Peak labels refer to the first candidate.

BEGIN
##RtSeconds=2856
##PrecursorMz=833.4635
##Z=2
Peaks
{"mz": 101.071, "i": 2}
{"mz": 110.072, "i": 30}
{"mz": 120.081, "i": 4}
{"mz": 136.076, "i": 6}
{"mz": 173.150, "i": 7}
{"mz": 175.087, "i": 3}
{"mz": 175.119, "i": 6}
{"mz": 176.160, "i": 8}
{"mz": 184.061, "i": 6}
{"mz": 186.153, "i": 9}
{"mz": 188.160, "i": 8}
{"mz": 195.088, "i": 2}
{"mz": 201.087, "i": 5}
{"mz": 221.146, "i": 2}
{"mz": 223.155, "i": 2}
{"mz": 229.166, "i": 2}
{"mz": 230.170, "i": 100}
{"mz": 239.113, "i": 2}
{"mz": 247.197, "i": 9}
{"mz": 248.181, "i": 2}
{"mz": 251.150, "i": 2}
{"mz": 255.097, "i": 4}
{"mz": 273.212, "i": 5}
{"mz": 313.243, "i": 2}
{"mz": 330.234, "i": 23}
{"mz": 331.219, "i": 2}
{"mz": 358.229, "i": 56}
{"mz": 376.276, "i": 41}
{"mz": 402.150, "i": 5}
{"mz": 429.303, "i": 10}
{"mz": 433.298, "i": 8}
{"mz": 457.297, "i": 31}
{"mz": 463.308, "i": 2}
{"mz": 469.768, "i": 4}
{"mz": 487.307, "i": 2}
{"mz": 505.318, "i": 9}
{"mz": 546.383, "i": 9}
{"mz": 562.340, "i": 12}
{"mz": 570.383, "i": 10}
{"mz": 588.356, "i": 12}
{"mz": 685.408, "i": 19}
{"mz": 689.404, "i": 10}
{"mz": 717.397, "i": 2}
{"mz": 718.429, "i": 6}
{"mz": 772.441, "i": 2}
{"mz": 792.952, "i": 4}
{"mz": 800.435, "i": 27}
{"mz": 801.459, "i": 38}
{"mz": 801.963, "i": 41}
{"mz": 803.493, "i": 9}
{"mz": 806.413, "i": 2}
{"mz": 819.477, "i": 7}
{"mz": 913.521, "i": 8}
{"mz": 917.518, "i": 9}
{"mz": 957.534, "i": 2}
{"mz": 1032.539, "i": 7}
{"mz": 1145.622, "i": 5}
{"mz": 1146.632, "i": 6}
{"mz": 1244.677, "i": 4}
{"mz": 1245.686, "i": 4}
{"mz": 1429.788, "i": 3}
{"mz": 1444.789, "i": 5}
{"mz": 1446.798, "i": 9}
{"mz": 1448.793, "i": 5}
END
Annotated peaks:
y1 +K(+229.16) 376.276
y2 +E 505.318
b1 +(+229.16)-Q 358.229
b2 +V 457.297
b3 +L 570.383
b4 +D 685.408
b5 +N(+0.98) 800.435
b6 +L 913.521
y2-18 487.307
y3-64 588.356
y4-64 689.404
y6-64 917.518
y7-64 1032.539
y8-64 1145.622
a1 330.234
a2 429.303
a5 772.441
precursor-64^2+ 801.459
imm Q 101.071
intact tag 230.170
precursor-64^2+ isotope 801.963
y8-64 isotope 1146.632
Proposed sequence: (+229.16)-QVLDN(+0.98)LTM(+15.99)EK(+229.16)
How sure: high, 99%
Elemental formula: C66[13C]8H126N14[15N]2O24S
Precursor mass error: +3.8 ppm
Matched intensity: 67%
Bonds covered: 8 of 9
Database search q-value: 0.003
Protein's organism: Homo sapiens
Measured neutral mass: 1664.912 Da

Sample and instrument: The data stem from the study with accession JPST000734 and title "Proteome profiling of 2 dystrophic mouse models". The biological material was derived from Mus musculus. Conditions of this sample: strain: C57BL/6 background; material: tibialis anterior muscle; health: mixed: healthy and Duchenne muscular dystrophy models; time: 80 weeks of age; multiplexed genotypes: wild type, mdx, mdx52 (3 mice each); fraction: IEF fraction 20. Digestion was done with trypsin. The mass spectrometer used was Q Exactive, with HCD as the fragmentation method.